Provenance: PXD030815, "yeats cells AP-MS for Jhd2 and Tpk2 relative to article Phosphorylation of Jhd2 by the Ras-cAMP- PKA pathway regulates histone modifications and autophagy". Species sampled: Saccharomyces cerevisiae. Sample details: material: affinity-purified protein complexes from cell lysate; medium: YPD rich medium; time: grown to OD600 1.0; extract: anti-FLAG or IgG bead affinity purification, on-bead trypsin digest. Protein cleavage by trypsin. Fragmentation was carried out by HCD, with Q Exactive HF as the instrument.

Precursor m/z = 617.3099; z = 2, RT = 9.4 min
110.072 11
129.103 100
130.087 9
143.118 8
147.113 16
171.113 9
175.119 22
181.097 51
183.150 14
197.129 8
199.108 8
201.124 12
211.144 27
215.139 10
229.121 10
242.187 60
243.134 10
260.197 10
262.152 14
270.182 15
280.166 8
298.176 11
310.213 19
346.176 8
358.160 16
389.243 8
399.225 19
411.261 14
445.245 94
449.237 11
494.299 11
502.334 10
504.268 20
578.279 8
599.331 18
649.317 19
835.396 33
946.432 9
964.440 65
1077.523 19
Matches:
1) [Carbamidomethyl]-VIEWAEHHR: moderate, 75%
2) something else: very low, 25%
Peak identities: 110.072 -> immonium H, 129.103 -> a1, 175.119 -> y1, 215.139 -> internal IE-CO, 242.187 -> a2, 243.134 -> internal IE, 270.182 -> b2, 399.225 -> b3, 449.237 -> y3, 578.279 -> y4, 649.317 -> y5, 835.396 -> y6, 946.432 -> y7-H2O, 964.440 -> y7, 1077.523 -> y8